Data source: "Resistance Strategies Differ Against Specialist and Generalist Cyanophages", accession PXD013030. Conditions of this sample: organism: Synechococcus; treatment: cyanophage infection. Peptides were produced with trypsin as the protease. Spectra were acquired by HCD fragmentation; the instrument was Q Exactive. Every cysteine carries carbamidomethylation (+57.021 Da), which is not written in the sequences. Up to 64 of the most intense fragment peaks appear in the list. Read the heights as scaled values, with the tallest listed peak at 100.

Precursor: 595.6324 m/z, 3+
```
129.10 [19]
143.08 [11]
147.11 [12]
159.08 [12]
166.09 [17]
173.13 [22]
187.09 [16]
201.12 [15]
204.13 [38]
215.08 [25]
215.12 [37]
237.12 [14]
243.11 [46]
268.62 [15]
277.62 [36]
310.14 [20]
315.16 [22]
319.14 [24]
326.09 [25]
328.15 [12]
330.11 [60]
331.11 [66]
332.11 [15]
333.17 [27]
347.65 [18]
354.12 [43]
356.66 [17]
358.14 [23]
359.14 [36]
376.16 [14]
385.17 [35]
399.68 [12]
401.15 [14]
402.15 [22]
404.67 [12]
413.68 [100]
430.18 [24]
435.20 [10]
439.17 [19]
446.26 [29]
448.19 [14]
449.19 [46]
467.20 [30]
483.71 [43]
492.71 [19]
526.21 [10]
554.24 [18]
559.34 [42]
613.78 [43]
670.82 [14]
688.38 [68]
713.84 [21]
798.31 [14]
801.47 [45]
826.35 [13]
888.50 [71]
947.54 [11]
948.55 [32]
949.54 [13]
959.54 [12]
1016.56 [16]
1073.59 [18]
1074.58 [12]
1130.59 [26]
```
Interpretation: M[+15.9949]S[-18.0106]HISTGGGASLELLEGK (75%) / M[+15.9949]SHIS[-18.0106]TGGGASLELLEGK (5%)
Precursor neutral mass: 1783.875 Da
Assignments (first sequence): 129.10 y1-H2O, 147.11 y1, 159.08 internal-TG, 173.13 internal-IS-CO, 201.12 internal-IS, 204.13 y2, 215.12 y4-NH3++, 268.62 b5-H2O++, 277.62 b5++, 315.16 y3-H2O, 319.14 b6-H2O++, 328.15 b6++, 333.17 y3, 347.65 b7-H2O++, 354.12 b3, 356.66 b7++, 376.16 b8-H2O++, 385.17 b8++, 404.67 b9-H2O++, 413.68 b9++, 446.26 y4, 449.19 b10++, 467.20 b4, 483.71 b11-H2O++, 492.71 b11++, 554.24 b5, 559.34 y5, 613.78 b13++, 688.38 y6, 801.47 y7, 826.35 b9, 888.50 y8, 959.54 y9, 1016.56 y10